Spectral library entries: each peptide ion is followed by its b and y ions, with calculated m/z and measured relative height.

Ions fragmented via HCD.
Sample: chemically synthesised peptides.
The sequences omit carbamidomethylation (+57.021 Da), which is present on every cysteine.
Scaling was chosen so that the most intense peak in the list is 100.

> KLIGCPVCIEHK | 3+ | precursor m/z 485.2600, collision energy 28
147.11=6% <y(1)+>
242.19=3% <b(2)+>
284.17=13% <y(2)+>
286.66=5% <b(5)++>
335.19=6% <b(6)++>
343.67=10% <y(5)++>
355.27=8% <b(3)+>
384.73=1% <b(7)++>
412.29=5% <b(4)+>
413.21=10% <y(3)+>
441.73=23% <y(7)++>
521.74=4% <y(8)++>
526.30=15% <y(4)+>
550.25=8% <y(9)++>
572.32=78% <b(5)+>
606.80=15% <y(10)++>
663.34=12% <y(11)++>
686.33=100% <y(5)+>
768.44=12% <b(7)+>
785.40=12% <y(6)+>
882.45=29% <y(7)+>
928.47=4% <b(8)+>
1099.50=7% <y(9)+>

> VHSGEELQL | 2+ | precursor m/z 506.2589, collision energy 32
132.10=20% <y(1)+>
237.13=19% <b(2)+>
260.16=8% <y(2)+>
320.14=4% <b(6)++>
324.17=7% <b(3)+>
376.68=3% <b(7)++>
381.19=2% <b(4)+>
510.23=14% <b(5)+>
639.27=100% <b(6)+>
688.35=1% <y(6)+>
752.36=39% <b(7)+>
880.42=11% <b(8)+>

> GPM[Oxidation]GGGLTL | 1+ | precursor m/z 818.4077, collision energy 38
132.10=7% <y(1)+>
155.08=99% <b(2)+>
233.15=82% <y(2)+>
302.12=100% <b(3)+>
359.14=80% <b(4)+>
416.16=64% <b(5)+>
473.18=69% <b(6)+>
586.27=29% <b(7)+>
687.31=9% <b(8)+>

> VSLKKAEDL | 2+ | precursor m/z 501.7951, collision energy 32
132.10=26% <y(1)+>
187.11=24% <b(2)+>
247.13=19% <y(2)+>
352.20=7% <y(6)++>
378.73=3% <b(7)++>
408.74=23% <y(7)++>
428.29=1% <b(4)+>
436.25=27% <b(8)++>
452.26=100% <y(8)++>
556.38=2% <b(5)+>
575.30=32% <y(5)+>
627.42=7% <b(6)+>
703.40=61% <y(6)+>
756.46=11% <b(7)+>
816.48=33% <y(7)+>
871.49=8% <b(8)+>
903.51=38% <y(8)+>

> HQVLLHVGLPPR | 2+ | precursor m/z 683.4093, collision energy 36
175.12=43% <y(1)+>
266.12=60% <b(2)+>
365.19=33% <b(3)+>
369.22=32% <y(3)+>
478.28=21% <b(4)+>
591.36=24% <b(5)+>
775.46=50% <y(7)+>
888.54=26% <y(8)+>
1001.63=41% <y(9)+>
1100.69=100% <y(10)+>
1228.75=27% <y(11)+>

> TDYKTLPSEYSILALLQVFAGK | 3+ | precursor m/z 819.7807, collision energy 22
147.11=2% <y(1)+>
204.13=5% <y(2)+>
275.17=5% <y(3)+>
422.24=5% <y(4)+>
521.31=2% <y(5)+>
643.30=3% <b(11)++>
649.37=7% <y(6)+>
699.84=3% <b(12)++>
722.37=4% <b(6)+>
756.39=6% <b(13)++>
762.45=12% <y(7)+>
791.90=12% <b(14)++>
819.96=100% <y(15)++>
848.45=5% <b(15)++>
875.53=10% <y(8)+>
904.99=3% <b(16)++>
946.57=13% <y(9)+>
969.02=2% <b(17)++>
1018.55=2% <b(18)++>
1035.50=2% <b(9)+>
1059.66=7% <y(10)+>
1092.09=1% <b(19)++>
1127.60=2% <b(20)++>
1285.59=2% <b(11)+>
1398.68=2% <b(12)+>

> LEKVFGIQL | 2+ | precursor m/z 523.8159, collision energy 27
132.10=30% <y(1)+>
243.13=100% <b(2)+>
260.16=59% <y(2)+>
337.70=1% <b(6)++>
371.23=10% <b(3)+>
373.24=3% <y(3)+>
394.24=14% <b(7)++>
402.75=30% <y(7)++>
430.27=5% <y(4)+>
458.27=42% <b(8)++>
467.27=1% <y(8)++>
470.30=21% <b(4)+>
577.33=8% <y(5)+>
617.37=18% <b(5)+>
674.39=28% <b(6)+>
676.40=3% <y(6)+>
787.47=73% <b(7)+>
804.50=31% <y(7)+>
915.53=18% <b(8)+>
933.54=12% <y(8)+>

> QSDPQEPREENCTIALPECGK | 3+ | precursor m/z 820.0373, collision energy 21
216.10=20% <b(2)+>
331.12=22% <b(3)+>
590.26=84% <y(5)+>
685.28=11% <b(6)+>
703.34=27% <y(6)+>
735.80=8% <b(12)++>
774.38=77% <y(7)+>
786.32=15% <b(13)++>
842.87=20% <b(14)++>
878.38=16% <b(15)++>
887.42=100% <y(15)++>
934.93=21% <b(16)++>
951.94=19% <y(16)++>
988.51=16% <y(9)+>
1064.49=87% <y(18)++>
1122.01=35% <y(19)++>
1165.52=9% <y(20)++>

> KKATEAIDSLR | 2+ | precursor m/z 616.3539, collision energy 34
175.12=15% <y(1)+>
257.20=17% <b(2)+>
288.20=2% <y(2)+>
328.23=8% <b(3)+>
375.24=31% <y(3)+>
429.28=3% <b(4)+>
490.26=7% <y(4)+>
552.31=35% <y(10)++>
558.32=3% <b(5)+>
603.35=9% <y(5)+>
629.36=2% <b(6)+>
674.38=23% <y(6)+>
742.45=2% <b(7)+>
803.43=18% <y(7)+>
857.47=5% <b(8)+>
904.47=41% <y(8)+>
944.50=1% <b(9)+>
975.51=100% <y(9)+>
1057.59=1% <b(10)+>
1103.61=22% <y(10)+>